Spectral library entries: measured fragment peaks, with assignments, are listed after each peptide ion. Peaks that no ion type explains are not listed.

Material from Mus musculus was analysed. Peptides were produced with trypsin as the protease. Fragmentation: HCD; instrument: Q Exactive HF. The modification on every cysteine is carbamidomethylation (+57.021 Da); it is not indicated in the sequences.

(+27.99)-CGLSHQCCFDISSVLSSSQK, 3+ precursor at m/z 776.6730
101.071 13 Q immonium
110.071 36 H immonium
120.081 100 F immonium
129.102 33 y1-18
130.086 15 y1-17
133.043 34 C(cam) immonium
147.113 34 y1
157.061 7 int SS-18
159.112 11 int SV-28
173.128 14 int LS-28
175.071 11 int SS
183.113 8 int LS-18
187.107 9 int SV
189.032 7 b1
201.123 46 int LS
216.097 13 int SQ
225.098 9 int SH
229.117 9 int DI
246.054 42 b2
256.129 14 int SSV-18
257.160 11 y2-18
258.144 30 y2-17
263.102 22 int FD
266.124 6 int HQ
274.140 10 int SSV
275.171 14 y2
331.143 13 a3
353.156 6 int SHQ
359.136 17 b3
362.203 32 y3
387.225 7 int ISSV
390.163 9 int SSSQ
423.132 25 int CFD
436.164 6 b7^2
446.169 6 b4
449.235 35 y4
536.266 73 y5
555.230 8 a5
565.223 8 b5-18
583.233 14 b5
631.342 7 y6-18
649.350 83 y6
711.290 32 b6
748.420 21 y7
835.449 38 y8
843.318 6 a7
871.316 33 b7
904.471 7 y9-18
922.482 72 y9
1003.347 7 a8
1031.350 25 b8
1035.565 13 y10
1178.414 11 b9
1293.443 82 b10
Assignment confidence: highly likely, 90%

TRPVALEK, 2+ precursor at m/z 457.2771
102.055 32 E immonium
129.102 100 y1-18
130.086 86 y1-17
147.113 92 y1
169.134 10 int PV-28
197.128 5 int PV
241.130 41 b2-17
258.143 64 y2-18
268.165 14 int PVA
276.154 24 y2
381.249 3 int PVAL
389.237 3 y3
426.281 6 a4
454.279 18 b4
497.318 29 a5
508.290 4 b5-17
525.314 89 b5
610.404 60 a6
638.400 59 b6
656.396 11 y6
739.445 39 a7
767.443 42 b7
Assignment confidence: almost certain, 99%

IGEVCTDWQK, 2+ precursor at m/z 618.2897
101.071 3 Q immonium
102.055 39 E immonium
129.102 32 y1-18
130.086 18 y1-17
133.043 28 C(cam) immonium
143.118 23 a2
147.113 22 y1
159.077 10 int GE-28
159.091 31 W immonium
171.113 100 b2
187.071 28 int GE
201.123 22 int EV-28
229.118 4 int EV
232.110 4 int VC-28
257.160 16 y2-18
258.144 37 y2-17
260.106 6 int VC
262.085 15 int CT
272.159 13 a3
274.120 6 int DW-28
275.170 29 y2
286.139 24 int GEV
300.155 85 b3
302.114 10 int DW
315.145 17 int WQ
359.102 5 int CTD-18
377.111 42 int CTD
419.181 10 y6^2
461.248 53 y3
476.179 6 int VCTD
563.190 11 int CTDW
576.275 24 y4
677.326 46 y5
820.323 13 y6-17
837.355 84 y6
936.423 42 y7
1105.460 6 y9-17
1122.489 76 y9
Assignment confidence: almost certain, 99%